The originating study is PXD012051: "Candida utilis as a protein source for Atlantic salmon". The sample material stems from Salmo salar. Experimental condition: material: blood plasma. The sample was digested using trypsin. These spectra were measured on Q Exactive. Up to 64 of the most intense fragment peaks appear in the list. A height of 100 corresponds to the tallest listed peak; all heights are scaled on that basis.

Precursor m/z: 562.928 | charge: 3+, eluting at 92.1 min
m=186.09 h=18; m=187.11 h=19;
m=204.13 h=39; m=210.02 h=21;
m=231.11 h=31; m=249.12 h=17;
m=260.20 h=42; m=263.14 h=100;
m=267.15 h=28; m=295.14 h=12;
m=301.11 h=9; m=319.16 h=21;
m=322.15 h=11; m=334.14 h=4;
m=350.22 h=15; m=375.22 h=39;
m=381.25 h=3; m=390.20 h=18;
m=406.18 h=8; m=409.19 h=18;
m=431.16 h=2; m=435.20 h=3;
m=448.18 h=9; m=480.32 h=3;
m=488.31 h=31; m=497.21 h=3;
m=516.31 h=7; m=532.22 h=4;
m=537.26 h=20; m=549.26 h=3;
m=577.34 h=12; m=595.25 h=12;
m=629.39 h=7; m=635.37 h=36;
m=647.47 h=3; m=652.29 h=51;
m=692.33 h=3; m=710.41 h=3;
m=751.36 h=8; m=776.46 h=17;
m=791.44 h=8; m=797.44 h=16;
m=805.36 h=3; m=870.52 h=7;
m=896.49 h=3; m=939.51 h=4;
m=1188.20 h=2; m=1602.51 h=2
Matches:
1) FFNADINNVDFADGK (99%)
Molecular formula: C76H107N19O25 | Explained intensity: 36% | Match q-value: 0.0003 | Taxon: Salmo salar | Precursor neutral mass: 1685.762 Da
Fragment assignments: 204.13 y2 | 319.16 y3 | 390.20 y4 | 537.26 y5 | 652.29 y6 | 751.36 y7 | 295.14 b2 | 409.19 b3 | 595.25 b5 | 187.11 y2-NH3 | 267.15 a2 | 301.11 int. NAD | 334.14 int. DFA | 448.18 int. FNAD